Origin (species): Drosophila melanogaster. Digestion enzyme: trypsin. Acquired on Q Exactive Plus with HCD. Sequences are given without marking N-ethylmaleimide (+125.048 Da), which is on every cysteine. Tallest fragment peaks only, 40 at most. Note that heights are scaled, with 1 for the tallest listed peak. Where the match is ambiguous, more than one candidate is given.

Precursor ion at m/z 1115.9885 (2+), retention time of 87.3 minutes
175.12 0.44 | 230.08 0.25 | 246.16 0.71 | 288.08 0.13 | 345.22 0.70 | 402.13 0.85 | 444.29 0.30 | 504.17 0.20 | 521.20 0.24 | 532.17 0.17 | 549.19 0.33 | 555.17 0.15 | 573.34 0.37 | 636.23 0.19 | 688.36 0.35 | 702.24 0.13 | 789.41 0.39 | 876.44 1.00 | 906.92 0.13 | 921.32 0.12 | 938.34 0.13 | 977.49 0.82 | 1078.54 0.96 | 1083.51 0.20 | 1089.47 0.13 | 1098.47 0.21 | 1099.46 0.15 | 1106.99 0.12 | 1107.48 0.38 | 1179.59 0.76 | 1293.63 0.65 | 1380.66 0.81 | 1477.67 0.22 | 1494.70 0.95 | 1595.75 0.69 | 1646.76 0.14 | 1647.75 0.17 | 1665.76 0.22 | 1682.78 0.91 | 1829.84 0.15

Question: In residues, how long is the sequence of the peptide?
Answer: It contains 21 residues.

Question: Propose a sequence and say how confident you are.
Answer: NDGDFSTNSNTTTSTDEVVAR [0.99]

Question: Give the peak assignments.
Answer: y_8 (876.44), y_10 (1078.54), y_14 (1494.70), y_16 (1682.78), b_4 (402.13), y_9 (977.49), y_13 (1380.66), y_11 (1179.59), y_2 (246.16), y_3 (345.22), y_15 (1595.75), y_12 (1293.63), y_1 (175.12), y_7 (789.41), p-NH3(2+) (1107.48), y_5 (573.34), y_6 (688.36), b_5 (549.19), y_4 (444.29), b_2 (230.08), a_5 (521.20), y_14-NH3 (1477.67), y_16-NH3 (1665.76), b_6 (636.23), b_5-NH3 (532.17), y_17 (1829.84), b_9 (938.34), y_17-NH3(2+) (906.92), int. DGD (288.08), p-H2O(2+) (1106.99), b_9-NH3 (921.32)

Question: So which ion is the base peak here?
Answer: For m/z 876.44, the assignment is y_8: the last 8 residues (STDEVVAR), charge 1+.

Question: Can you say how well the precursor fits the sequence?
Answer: The error is +0.1 ppm relative to the theoretical m/z of 1115.9884.

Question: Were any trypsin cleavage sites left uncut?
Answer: Count: 0.

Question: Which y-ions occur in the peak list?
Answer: y1, y2, y3, y4, y5, y6, y7, y8, y9, y10, y11, y12, y13, y14, y15, y16 and y17.